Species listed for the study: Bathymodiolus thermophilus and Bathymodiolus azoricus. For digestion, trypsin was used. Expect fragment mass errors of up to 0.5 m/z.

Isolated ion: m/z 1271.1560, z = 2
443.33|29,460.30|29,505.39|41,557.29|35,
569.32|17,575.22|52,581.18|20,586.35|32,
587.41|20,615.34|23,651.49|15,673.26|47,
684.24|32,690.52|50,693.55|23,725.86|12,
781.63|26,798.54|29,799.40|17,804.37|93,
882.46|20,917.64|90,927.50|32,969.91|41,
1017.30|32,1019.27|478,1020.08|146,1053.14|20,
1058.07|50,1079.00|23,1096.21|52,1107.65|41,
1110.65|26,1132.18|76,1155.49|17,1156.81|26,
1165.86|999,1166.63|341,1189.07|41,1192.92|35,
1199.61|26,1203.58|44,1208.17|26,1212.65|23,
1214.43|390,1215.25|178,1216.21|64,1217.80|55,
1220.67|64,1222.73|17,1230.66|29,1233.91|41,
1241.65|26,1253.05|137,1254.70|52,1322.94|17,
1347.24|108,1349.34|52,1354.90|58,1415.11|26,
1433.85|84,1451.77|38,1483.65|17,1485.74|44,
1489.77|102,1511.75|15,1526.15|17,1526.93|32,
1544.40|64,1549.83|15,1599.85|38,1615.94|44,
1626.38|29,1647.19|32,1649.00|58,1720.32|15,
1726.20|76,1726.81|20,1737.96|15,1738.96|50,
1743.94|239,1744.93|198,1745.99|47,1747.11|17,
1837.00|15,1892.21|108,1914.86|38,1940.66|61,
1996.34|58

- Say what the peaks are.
  b5	505.39
y6-H2O	615.34
y7-NH3	673.26
y7	690.52
b8-NH3	781.63
b8	798.54
b8+i	799.40
y8	804.37
y9	917.64
y20²⁺	1019.27
y23²⁺	1165.86
b12	1192.92
y12-NH3	1203.58
y24²⁺	1214.43
y12	1220.67
y14-NH3	1433.85
y17-NH3	1726.81
b17	1737.96
y17	1743.94
y17+i	1744.93
b19-NH3	1892.21

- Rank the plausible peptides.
  NPPPVPPVPPVTEGFVINGENAGDK
Posterior probability: 99%
Not ruled out: n/a

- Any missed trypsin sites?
  Zero.